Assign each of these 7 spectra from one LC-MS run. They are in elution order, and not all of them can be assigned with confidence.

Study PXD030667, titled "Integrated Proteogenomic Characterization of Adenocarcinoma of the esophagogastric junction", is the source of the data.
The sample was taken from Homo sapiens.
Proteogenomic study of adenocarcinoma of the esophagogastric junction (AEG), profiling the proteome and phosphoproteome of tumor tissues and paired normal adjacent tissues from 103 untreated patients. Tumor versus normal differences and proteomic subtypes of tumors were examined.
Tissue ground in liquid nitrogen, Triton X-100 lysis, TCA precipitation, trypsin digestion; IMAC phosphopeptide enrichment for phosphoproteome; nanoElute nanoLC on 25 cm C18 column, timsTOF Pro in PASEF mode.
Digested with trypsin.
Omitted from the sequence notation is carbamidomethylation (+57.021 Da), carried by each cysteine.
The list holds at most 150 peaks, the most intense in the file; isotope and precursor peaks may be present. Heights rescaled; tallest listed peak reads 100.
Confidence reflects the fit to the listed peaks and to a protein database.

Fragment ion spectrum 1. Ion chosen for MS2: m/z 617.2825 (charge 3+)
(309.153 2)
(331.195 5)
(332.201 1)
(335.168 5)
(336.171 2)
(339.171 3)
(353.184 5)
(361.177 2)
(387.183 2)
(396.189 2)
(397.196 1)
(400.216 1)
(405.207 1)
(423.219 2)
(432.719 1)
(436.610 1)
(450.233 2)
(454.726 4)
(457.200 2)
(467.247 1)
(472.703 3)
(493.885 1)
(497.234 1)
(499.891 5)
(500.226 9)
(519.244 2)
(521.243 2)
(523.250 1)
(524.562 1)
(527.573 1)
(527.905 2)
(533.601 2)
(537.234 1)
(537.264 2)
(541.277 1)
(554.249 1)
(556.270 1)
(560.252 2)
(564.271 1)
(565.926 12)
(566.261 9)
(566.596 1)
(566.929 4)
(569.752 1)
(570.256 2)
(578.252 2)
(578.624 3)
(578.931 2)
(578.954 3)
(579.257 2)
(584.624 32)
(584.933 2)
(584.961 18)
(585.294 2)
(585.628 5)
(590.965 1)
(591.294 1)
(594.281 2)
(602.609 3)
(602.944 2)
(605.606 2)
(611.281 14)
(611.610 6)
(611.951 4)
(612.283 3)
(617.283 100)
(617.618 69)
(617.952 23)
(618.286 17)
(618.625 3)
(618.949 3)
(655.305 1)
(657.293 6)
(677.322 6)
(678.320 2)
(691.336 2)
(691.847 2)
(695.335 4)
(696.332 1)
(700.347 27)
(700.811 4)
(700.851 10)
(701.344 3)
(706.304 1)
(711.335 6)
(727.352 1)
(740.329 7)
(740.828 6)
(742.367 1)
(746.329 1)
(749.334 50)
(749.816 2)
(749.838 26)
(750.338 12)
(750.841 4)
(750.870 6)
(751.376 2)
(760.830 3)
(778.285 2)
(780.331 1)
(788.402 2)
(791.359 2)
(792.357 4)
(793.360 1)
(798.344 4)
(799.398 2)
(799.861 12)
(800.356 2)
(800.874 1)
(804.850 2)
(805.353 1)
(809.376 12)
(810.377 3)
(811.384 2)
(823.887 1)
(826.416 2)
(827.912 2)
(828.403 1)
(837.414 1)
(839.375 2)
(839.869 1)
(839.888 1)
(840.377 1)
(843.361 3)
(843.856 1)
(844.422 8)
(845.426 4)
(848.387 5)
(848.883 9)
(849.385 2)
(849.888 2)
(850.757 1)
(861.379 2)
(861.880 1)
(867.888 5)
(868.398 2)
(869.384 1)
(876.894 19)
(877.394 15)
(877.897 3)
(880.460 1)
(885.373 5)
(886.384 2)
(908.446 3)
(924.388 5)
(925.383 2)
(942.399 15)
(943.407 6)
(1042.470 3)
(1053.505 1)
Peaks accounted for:
331.195	y3
332.201	y3 13C
335.168	b4-H2O
336.171	b4-H2O 13C
353.184	b4
400.216	y4-H3PO4
450.233	b5
457.200	internal PSGTN
519.244	b6-H2O
521.243	y10++
537.264	b6
556.270	internal PSGTNV
565.926	y17+++
566.261	y17+++ 13C
566.596	y17+++ 13C2
569.752	y11-NH3++
578.252	y11++
584.624	prec-H3PO4+++
584.933	y18+++
584.961	prec-H3PO4+++ 13C
585.294	prec-H3PO4+++ 13C2
585.628	prec-H3PO4+++ 13C3
594.281	b7
611.281	prec-H2O+++
611.610	prec-H2O+++ 13C
617.283	prec+++
617.618	prec+++ 13C
617.952	prec+++ 13C2
618.286	prec+++ 13C3
657.293	y13++
677.322	b8-H2O
678.320	b8-H2O 13C
695.335	b8
696.332	b8 13C
700.347	y15-H3PO4++
700.811	y14++
700.851	y15-H3PO4++ 13C
711.335	b16-H3PO4++
740.329	y15-H2O++
740.828	y15-H2O++ 13C
749.334	y15++
749.838	y15++ 13C
750.338	y15++ 13C2
750.841	y15++ 13C3
750.870	y16-H3PO4++
751.376	y16-H3PO4++ 13C
780.331	y7-H2O
791.359	b9-H2O
792.357	b9-NH3
793.360	b9-NH3 13C
798.344	y7
799.398	y17-H3PO4++
799.861	y16++
800.356	y16++ 13C
809.376	b9
810.377	b9 13C
811.384	b9 13C2
827.912	y18-H3PO4++
839.375	y17-H2O++
839.869	y17-H2O++ 13C
840.377	y17-H2O++ 13C2
843.361	b18-H2O++
843.856	b18-H2O++ 13C
844.422	y9-H3PO4
845.426	y9-H3PO4 13C
848.387	y17++
848.883	y17++ 13C
849.385	y17++ 13C2
849.888	y17++ 13C3
867.888	y18-H2O++
876.894	y18++
877.394	y18++ 13C
877.897	y18++ 13C2
885.373	y8
886.384	y8 13C
908.446	b10
924.388	y9-H2O
942.399	y9
943.407	y9 13C
Best hit: PGPTPSGTNVGSSGRS[+79.9663]PSK
ID confidence: probable, 90%
Competing matches: PGPTPSGTNVGSS[+79.9663]GRSPSK, outside chance, 5%
Localization is not certain.
Calculated mass: 1848.8367 Da
Precursor error: -6.0 ppm
Intensity explained: 83%

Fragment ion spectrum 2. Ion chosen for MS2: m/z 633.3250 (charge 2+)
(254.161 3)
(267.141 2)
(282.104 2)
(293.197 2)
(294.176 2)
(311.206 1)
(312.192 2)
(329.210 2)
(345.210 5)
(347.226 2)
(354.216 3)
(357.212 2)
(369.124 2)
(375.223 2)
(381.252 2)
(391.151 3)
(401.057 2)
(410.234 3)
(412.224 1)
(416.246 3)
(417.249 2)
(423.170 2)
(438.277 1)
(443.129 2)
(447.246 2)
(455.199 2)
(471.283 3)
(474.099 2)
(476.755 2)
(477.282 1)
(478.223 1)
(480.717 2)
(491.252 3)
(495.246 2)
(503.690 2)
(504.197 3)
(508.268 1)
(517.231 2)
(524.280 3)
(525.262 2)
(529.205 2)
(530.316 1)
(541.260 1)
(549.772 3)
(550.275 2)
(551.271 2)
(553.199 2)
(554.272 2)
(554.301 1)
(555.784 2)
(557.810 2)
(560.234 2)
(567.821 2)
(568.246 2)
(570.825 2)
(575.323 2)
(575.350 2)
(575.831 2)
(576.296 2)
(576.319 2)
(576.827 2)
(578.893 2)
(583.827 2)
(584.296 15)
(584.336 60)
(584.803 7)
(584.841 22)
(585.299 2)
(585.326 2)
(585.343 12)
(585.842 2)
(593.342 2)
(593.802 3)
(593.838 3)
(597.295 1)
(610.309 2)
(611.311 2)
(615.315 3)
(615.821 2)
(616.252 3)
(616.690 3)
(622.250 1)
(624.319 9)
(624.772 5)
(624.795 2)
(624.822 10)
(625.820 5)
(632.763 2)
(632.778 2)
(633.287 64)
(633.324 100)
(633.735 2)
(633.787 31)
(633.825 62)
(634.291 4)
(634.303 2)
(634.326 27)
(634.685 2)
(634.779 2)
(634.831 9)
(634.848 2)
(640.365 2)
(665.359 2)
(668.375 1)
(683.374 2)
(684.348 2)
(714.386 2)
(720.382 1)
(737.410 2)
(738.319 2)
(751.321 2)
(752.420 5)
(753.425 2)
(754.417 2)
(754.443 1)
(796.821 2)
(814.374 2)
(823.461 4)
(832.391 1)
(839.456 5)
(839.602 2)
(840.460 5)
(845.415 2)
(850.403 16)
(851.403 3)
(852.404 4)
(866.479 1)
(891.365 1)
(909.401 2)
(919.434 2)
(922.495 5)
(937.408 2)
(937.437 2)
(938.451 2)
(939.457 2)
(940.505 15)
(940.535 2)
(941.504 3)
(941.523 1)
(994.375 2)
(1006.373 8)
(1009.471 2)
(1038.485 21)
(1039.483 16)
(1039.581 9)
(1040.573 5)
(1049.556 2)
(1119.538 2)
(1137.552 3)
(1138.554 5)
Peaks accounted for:
311.206	b3-H2O
312.192	b3-NH3
345.210	y3
416.246	b4
551.271	b10-H2O++
584.336	prec-H3PO4++
584.841	prec-H3PO4++ 13C
585.343	prec-H3PO4++ 13C2
585.842	prec-H3PO4++ 13C3
622.250	y5-H2O
624.319	prec-H2O++
624.822	prec-NH3++
633.324	prec++
633.825	prec++ 13C
634.326	prec++ 13C2
634.831	prec++ 13C3
737.410	b7-NH3
752.420	y7-H3PO4
753.425	y7-H3PO4 13C
754.443	b7
823.461	b8-H3PO4
832.391	y7-H2O
839.456	y8-H3PO4
840.460	y8-H3PO4 13C
850.403	y7
851.403	y7 13C
919.434	y8-H2O
937.437	y8
940.505	y9-H3PO4
941.504	y9-H3PO4 13C
1038.485	y9
1039.483	y9 13C
1039.581	y10-H3PO4
1119.538	b10
1137.552	y10
Best hit: KVTSPLQS[+79.9663]PTK
ID confidence: secure, 99%
Competing matches: none
Calculated mass: 1264.6428 Da
Precursor error: -5.8 ppm
Intensity explained: 55%
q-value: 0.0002

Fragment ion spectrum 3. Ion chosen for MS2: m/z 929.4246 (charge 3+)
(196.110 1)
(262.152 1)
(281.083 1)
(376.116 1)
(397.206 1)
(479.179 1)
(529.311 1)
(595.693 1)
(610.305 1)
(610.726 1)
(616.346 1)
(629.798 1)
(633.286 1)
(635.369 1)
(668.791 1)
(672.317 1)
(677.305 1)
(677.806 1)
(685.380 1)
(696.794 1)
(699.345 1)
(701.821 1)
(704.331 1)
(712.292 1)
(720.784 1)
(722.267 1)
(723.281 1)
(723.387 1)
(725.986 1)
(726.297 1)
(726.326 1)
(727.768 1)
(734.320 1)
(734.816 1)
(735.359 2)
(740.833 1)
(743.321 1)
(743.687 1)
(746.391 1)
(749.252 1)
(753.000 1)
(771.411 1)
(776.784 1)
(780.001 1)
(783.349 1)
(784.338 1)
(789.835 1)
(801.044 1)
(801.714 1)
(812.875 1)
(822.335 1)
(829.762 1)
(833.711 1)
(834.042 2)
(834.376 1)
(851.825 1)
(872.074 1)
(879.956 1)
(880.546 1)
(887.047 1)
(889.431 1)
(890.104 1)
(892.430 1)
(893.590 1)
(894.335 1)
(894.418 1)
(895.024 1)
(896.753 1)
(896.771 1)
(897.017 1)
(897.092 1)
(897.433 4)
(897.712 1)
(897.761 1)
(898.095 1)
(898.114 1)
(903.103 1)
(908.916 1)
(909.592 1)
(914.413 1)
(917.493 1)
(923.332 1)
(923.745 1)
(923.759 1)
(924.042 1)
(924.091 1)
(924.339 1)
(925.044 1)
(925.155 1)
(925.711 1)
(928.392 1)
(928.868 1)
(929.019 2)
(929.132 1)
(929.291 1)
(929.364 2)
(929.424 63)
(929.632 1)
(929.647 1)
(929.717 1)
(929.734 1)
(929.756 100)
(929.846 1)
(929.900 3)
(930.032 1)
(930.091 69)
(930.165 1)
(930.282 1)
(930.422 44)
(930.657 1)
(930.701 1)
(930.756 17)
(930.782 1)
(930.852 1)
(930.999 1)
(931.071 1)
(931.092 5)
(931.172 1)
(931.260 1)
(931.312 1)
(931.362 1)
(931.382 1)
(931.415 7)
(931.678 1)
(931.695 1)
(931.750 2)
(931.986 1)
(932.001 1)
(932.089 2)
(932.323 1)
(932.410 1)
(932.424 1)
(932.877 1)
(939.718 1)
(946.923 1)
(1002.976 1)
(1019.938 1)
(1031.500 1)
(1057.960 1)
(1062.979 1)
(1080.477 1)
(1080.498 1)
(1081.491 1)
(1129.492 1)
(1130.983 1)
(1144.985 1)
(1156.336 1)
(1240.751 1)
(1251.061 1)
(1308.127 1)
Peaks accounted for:
262.152	y2
529.311	y5
616.346	y6
668.791	y12-NH3++
677.305	y12++
677.806	y12++ 13C
734.320	y13++
734.816	y13++ 13C
783.349	y7
789.835	y14-H2O++
833.711	y23+++
834.042	y23+++ 13C
834.376	y23+++ 13C2
894.418	b9
896.771	prec-H3PO4+++
923.745	prec-NH3+++
929.424	prec+++
946.923	y17++
1080.498	b21-H3PO4++
1129.492	b21++
1144.985	y21++
Best hit: SSLPLDHGSPAQENPESEKS[+79.9663]SPAVSR
ID confidence: uncertain, 60%
Competing matches: SSLPLDHGSPAQENPES[+79.9663]EKSSPAVSR, outside chance, 15%; SSLPLDHGSPAQENPESEKSS[+79.9663]PAVSR, outside chance, 15%
Localization is not certain.

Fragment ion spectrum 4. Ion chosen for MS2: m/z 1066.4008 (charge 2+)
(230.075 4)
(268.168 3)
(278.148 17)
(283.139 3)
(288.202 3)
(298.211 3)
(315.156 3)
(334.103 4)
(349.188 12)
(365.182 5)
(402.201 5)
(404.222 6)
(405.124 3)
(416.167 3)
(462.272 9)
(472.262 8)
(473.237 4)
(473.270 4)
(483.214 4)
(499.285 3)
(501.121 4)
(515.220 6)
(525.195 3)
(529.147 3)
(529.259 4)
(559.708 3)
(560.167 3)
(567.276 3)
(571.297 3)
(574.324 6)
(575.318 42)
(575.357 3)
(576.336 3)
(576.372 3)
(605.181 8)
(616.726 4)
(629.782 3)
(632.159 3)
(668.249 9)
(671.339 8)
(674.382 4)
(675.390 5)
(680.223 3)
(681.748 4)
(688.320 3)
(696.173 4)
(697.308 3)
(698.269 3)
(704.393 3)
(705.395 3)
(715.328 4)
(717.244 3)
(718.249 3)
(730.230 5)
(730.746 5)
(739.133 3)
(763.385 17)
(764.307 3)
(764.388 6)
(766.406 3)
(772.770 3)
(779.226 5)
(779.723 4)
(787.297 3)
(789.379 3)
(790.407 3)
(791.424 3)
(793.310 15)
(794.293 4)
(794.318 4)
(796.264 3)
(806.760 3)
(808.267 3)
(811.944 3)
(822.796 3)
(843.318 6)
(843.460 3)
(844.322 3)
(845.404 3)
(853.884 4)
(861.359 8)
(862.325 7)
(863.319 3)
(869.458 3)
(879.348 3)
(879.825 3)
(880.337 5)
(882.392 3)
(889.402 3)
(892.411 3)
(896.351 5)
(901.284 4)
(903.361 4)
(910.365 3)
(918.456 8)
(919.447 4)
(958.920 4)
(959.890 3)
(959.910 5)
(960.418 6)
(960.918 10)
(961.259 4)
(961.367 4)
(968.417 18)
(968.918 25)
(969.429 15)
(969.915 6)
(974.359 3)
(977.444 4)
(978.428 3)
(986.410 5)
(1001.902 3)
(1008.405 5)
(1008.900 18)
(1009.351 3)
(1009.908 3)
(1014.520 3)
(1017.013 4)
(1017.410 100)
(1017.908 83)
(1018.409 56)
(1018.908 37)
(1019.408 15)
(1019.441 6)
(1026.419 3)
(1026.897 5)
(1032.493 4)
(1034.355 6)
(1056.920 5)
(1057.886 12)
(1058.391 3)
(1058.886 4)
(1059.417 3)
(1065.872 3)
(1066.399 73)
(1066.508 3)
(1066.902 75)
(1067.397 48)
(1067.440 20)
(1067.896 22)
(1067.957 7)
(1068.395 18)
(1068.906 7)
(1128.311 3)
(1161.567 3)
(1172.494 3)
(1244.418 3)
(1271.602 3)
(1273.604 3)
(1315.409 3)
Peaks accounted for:
230.075	b2
278.148	y2
298.211	internal IIA
349.188	y3
462.272	y4
515.220	b4
575.357	y5
704.393	y6
705.395	y6 13C
730.230	b12-H3PO4++
779.226	b12++
779.723	b12++ 13C
793.310	b6
794.318	b6 13C
843.318	b14-H3PO4++
862.325	b7-H3PO4
1017.410	prec-H3PO4++
1017.908	prec-H3PO4++ 13C
1018.409	prec-H3PO4++ 13C2
1018.908	prec-H3PO4++ 13C3
1034.355	b9-H3PO4
1057.886	prec-NH3++
1058.391	prec-NH3++ 13C
1058.886	prec-NH3++ 13C2
1066.399	prec++
1066.902	prec++ 13C
1067.397	prec++ 13C2
1067.896	prec++ 13C3
1172.494	y10
Best hit: NDREYDS[+79.9663]GDT[+79.9663]DEIIAMK
ID confidence: secure, 99%
Competing matches: none
Calculated mass: 2130.7854 Da
Precursor error: +0.8 ppm
Intensity explained: 50%
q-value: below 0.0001

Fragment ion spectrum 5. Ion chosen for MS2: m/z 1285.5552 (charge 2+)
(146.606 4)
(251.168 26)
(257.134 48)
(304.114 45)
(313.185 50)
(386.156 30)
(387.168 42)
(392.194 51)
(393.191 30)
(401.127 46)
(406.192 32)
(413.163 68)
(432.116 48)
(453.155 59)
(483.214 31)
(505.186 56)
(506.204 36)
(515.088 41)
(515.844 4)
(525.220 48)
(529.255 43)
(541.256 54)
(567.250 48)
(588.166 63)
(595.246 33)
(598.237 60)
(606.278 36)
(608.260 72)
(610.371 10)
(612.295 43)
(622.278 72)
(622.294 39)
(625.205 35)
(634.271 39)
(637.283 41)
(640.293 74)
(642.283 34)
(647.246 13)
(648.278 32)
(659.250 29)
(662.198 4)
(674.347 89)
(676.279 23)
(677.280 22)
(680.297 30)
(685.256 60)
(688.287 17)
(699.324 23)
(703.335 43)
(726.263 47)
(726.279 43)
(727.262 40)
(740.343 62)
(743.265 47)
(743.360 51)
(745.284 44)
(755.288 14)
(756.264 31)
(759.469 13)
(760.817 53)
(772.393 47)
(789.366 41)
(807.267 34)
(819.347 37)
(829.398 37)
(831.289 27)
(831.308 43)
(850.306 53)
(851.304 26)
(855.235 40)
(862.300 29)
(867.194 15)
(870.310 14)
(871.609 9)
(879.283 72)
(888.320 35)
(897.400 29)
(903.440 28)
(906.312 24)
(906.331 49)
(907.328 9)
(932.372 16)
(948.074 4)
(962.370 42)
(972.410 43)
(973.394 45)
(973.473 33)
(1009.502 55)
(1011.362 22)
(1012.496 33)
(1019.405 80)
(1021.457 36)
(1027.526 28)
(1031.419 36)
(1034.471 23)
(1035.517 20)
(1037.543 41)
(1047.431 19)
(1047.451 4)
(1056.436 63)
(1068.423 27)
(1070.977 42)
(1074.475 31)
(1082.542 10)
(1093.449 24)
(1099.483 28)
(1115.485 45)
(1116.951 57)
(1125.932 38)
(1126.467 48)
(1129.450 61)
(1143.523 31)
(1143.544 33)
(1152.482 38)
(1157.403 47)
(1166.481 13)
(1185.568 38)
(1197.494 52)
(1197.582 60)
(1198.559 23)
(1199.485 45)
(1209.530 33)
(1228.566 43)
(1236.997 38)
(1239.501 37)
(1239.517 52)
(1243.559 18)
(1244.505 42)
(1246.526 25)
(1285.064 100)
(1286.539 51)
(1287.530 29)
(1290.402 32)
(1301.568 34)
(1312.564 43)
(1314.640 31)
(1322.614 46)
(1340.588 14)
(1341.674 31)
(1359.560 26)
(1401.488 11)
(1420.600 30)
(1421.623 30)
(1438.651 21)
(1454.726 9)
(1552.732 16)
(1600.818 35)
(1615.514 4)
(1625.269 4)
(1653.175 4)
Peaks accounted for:
413.163	b4-H2O
647.246	b6
674.347	y6
743.360	y7-H2O
831.308	b8-H2O
888.320	b9-H2O
906.331	b9
907.328	b9 13C
973.473	y9
1012.496	y10-H2O
1019.405	b10
1197.494	y11
1420.600	y13-H2O
1421.623	y13-NH3
1438.651	y13
Best hit: DEVSDTDSGIILQS[+79.9663]GPDSPVSPM[+15.9949]K
ID confidence: outside chance, 30%
Competing matches: DEVSDTDSGIILQSGPDS[+79.9663]PVSPM[+15.9949]K, outside chance, 25%
Localization is not certain.

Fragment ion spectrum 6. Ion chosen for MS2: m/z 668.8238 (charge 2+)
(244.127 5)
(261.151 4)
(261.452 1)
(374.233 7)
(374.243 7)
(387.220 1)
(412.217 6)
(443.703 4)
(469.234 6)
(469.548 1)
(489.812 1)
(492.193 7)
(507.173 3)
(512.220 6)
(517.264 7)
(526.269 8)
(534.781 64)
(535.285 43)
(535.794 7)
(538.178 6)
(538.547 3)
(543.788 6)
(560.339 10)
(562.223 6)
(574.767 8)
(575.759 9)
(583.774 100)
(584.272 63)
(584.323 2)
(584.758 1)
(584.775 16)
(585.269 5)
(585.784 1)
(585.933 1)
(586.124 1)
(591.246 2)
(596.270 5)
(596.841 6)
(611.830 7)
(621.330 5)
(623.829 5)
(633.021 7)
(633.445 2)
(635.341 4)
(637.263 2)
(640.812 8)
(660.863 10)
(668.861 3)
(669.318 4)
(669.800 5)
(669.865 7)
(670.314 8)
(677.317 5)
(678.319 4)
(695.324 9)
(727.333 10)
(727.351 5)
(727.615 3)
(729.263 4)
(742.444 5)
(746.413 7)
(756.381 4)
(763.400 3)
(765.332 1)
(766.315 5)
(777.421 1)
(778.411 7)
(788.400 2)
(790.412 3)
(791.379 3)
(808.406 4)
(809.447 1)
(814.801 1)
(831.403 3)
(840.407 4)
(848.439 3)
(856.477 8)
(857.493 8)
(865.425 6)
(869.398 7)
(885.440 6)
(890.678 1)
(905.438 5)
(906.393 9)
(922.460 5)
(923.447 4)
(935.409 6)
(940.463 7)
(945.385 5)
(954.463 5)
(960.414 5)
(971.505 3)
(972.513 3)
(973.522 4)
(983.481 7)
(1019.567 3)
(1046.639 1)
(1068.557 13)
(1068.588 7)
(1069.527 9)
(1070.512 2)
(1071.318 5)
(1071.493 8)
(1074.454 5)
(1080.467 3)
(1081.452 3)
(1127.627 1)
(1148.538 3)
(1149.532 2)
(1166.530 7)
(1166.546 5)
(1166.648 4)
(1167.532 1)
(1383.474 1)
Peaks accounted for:
244.127	y2-NH3
261.151	y2
374.243	y3
534.781	y10-H3PO4++
535.285	y10-H3PO4++ 13C
560.339	y5
574.767	y10-H2O++
583.774	y10++
584.272	y10++ 13C
584.775	y10++ 13C2
727.333	y6
742.444	y7-H3PO4
840.407	y7
856.477	y8-H3PO4
865.425	b9-H3PO4
954.463	y8
971.505	y9-H3PO4
972.513	y9-H3PO4 13C
1068.557	y10-H3PO4
1148.538	y10-H2O
1149.532	y10-H2O 13C
1166.546	y10
Best hit: GLPDNIS[+79.9663]SVLNK
ID confidence: probable, 95%
Competing matches: none
Calculated mass: 1335.6435 Da
Precursor error: -7.8 ppm
Intensity explained: 49%
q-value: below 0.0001

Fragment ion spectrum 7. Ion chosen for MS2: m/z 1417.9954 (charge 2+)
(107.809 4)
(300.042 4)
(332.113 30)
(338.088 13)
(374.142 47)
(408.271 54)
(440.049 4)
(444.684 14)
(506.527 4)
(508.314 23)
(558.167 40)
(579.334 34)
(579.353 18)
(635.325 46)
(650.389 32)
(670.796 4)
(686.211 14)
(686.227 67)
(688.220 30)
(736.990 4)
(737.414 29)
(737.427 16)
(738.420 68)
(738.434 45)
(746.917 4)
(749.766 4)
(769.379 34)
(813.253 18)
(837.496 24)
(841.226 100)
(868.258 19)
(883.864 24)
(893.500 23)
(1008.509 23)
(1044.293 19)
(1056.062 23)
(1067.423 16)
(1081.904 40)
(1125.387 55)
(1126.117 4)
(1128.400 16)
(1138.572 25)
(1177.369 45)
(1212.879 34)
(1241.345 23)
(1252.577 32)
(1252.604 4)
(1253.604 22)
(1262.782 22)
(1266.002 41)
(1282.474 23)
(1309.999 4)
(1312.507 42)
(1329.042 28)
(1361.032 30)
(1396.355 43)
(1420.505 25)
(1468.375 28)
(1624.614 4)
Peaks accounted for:
508.314	y4
579.353	y5
650.389	y6
686.227	b6-H3PO4
737.414	y7
841.226	b7
893.500	y9
1081.904	y20-H2O++
1241.345	b11-H3PO4
1252.604	y12
Best hit: NEEDS[+79.9663]EGSS[+79.9663]DEDEDEDGVSAATFLK
ID confidence: uncertain, 50%
Competing matches: NEEDS[+79.9663]EGS[+79.9663]SDEDEDEDGVSAATFLK, outside chance, 25%; NEEDSEGS[+79.9663]S[+79.9663]DEDEDEDGVSAATFLK, outside chance, 15%
Localization is not certain.